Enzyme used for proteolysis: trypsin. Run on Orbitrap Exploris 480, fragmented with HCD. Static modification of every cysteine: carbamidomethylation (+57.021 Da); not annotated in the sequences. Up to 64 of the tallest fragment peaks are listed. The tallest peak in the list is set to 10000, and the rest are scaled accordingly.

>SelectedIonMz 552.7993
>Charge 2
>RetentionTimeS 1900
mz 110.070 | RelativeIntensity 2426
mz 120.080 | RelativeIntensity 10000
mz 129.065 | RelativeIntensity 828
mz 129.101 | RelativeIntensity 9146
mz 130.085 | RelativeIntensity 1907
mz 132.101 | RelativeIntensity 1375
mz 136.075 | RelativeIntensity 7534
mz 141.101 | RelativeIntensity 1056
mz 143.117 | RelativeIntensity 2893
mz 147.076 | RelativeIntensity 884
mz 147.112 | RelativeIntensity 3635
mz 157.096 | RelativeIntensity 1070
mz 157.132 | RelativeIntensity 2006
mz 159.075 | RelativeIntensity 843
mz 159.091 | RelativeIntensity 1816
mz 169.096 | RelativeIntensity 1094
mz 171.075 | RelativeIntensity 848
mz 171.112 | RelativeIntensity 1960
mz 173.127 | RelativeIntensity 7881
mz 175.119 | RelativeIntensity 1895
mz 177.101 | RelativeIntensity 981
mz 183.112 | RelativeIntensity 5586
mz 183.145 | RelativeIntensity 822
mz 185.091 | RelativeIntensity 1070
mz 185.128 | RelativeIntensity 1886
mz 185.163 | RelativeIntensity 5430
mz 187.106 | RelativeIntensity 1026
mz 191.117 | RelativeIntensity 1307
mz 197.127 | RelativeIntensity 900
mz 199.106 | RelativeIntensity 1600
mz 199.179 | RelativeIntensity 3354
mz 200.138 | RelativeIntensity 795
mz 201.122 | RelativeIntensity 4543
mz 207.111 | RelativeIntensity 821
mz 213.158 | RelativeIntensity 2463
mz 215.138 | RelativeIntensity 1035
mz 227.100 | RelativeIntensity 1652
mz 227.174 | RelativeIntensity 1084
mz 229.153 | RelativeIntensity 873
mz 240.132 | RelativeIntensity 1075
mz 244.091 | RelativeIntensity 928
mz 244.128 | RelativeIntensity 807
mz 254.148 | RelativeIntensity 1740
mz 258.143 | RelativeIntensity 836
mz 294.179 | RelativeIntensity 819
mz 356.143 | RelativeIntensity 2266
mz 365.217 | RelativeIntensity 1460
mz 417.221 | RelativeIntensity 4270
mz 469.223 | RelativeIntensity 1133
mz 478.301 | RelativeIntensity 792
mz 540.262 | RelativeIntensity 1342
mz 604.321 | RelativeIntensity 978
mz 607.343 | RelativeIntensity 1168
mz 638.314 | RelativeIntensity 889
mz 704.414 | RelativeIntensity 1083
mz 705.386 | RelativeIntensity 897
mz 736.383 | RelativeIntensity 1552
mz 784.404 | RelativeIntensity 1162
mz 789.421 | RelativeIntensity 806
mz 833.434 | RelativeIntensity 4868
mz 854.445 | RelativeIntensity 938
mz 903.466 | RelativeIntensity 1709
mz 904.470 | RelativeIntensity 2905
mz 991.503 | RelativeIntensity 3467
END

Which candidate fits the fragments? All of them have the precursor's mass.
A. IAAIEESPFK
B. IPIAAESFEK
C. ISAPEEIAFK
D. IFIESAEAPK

Final answer: C, ISAPEEIAFK.

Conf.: almost certain
Assignments:
m/z 120.080: immonium F
m/z 129.101: y1-18
m/z 173.127: a2
m/z 183.112: b2-18
m/z 833.434: y7
m/z 201.122: b2
m/z 417.221: y7^2+
m/z 147.112: y1
m/z 991.503: y9
m/z 904.470: y8
m/z 356.143: internal-PEE
m/z 157.132: internal-IA-28
m/z 130.085: y1-17
m/z 185.128: internal-IA
m/z 254.148: b3-18
m/z 227.100: internal-PE
m/z 199.106: internal-PE-28
m/z 736.383: y6
m/z 365.217: y3
m/z 540.262: internal-PEEIA
m/z 607.343: y5
m/z 469.223: internal-PEEI
m/z 169.096: internal-AP
m/z 141.101: internal-AP-28
m/z 159.075: internal-SA
m/z 294.179: y2
m/z 478.301: y4